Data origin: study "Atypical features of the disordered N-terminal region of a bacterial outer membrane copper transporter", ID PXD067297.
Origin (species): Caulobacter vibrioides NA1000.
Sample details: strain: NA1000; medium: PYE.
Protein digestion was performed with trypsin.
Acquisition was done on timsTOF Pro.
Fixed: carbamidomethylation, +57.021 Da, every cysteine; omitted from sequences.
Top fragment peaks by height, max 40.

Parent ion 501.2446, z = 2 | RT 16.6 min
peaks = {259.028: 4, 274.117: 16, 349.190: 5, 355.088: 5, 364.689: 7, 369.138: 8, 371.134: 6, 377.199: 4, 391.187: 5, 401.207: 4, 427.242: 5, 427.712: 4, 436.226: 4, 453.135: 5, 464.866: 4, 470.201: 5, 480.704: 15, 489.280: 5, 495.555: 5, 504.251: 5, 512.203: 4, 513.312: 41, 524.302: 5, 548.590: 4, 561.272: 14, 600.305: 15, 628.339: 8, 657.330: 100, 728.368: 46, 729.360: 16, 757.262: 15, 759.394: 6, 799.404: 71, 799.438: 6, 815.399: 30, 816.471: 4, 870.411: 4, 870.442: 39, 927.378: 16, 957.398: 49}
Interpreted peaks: y7++ (364.69), b8-H2O++ (377.20), internal GVNR (427.24), y5 (600.31), y6 (657.33), y7 (728.37), y8 (799.40), y9 (870.44)
Possible identities:
1. MAAAGVNRPD, 99%
Formula: C40H68N14O14S
Calculated mass: 1000.4760 Da
Mass error: -1.4 ppm
Share of listed intensity explained: 47%
Protein match: NAD(P)H quinone oxidoreductase, PIG3 family (CCNA_03402, A0A0H3CBI0)
Protein positions: 39-48
Taxon: Caulobacter vibrioides
Cleavage: one end was not made by the enzyme